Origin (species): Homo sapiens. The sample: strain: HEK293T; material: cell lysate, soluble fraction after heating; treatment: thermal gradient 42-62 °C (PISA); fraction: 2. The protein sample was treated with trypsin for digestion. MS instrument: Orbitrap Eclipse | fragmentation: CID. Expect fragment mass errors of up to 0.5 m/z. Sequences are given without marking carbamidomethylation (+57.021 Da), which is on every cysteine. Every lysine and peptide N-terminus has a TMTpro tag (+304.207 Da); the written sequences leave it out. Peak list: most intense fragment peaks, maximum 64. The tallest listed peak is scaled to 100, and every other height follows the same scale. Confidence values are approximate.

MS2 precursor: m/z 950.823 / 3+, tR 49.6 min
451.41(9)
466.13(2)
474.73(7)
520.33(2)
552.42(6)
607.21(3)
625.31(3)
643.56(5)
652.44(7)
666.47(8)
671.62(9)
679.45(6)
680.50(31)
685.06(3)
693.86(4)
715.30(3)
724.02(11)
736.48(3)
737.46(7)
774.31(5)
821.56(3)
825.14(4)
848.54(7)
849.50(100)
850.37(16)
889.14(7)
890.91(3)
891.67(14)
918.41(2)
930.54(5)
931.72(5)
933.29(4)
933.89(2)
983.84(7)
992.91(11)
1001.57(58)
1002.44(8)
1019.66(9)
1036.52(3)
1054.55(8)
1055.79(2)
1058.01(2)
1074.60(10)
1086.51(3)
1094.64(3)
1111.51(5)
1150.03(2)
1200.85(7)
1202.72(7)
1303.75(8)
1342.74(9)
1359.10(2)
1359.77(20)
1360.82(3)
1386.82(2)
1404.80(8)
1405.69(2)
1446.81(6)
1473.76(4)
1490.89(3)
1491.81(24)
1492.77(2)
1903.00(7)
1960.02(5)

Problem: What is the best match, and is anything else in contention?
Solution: NEMGIPQQTTSPENAGPQNTK, probability 99%

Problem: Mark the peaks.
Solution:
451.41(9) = y1
466.13(2) = ?
474.73(7) = ?
520.33(2) = a2
552.42(6) = y2
607.21(3) = ?
625.31(3) = ?
643.56(5) = ?
652.44(7) = ?
666.47(8) = y3
671.62(9) = y10-H2O++
679.45(6) = b3
680.50(31) = y10++
685.06(3) = ?
693.86(4) = ?
715.30(3) = ?
724.02(11) = y11++
736.48(3) = b4
737.46(7) = b11-H2O++
774.31(5) = ?
821.56(3) = a5
825.14(4) = y13++
848.54(7) = ?
849.50(100) = b5
850.37(16) = b5 isotope
889.14(7) = y14++
890.91(3) = ?
891.67(14) = y5
918.41(2) = ?
930.54(5) = y6-H2O
931.72(5) = ?
933.29(4) = ?
933.89(2) = ?
983.84(7) = ?
992.91(11) = y16-H2O++ or y16-NH3++
1001.57(58) = y16++
1002.44(8) = ?
1019.66(9) = y7
1036.52(3) = ?
1054.55(8) = ?
1055.79(2) = ?
1058.01(2) = ?
1074.60(10) = b7
1086.51(3) = ?
1094.64(3) = ?
1111.51(5) = ?
1150.03(2) = b19++
1200.85(7) = b20++
1202.72(7) = b8
1303.75(8) = b9
1342.74(9) = y10-NH3
1359.10(2) = ?
1359.77(20) = y10
1360.82(3) = y10 isotope
1386.82(2) = b10-H2O
1404.80(8) = b10
1405.69(2) = b10 isotope
1446.81(6) = y11
1473.76(4) = b11-H2O
1490.89(3) = ?
1491.81(24) = b11
1492.77(2) = b11 isotope
1903.00(7) = b15
1960.02(5) = b16

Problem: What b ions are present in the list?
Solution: b3, b4, b5, b7, b8, b9, b10, b11, b15, b16, b19 and b20.

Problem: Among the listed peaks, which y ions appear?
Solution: y1, y2, y3, y5, y7, y10, y11, y13, y14 and y16.

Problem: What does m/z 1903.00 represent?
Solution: At m/z 1903.00: b15, corresponding to the first 15 residues (NEMGIPQQTTSPENA), charge 1+.

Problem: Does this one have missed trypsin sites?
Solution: None were missed.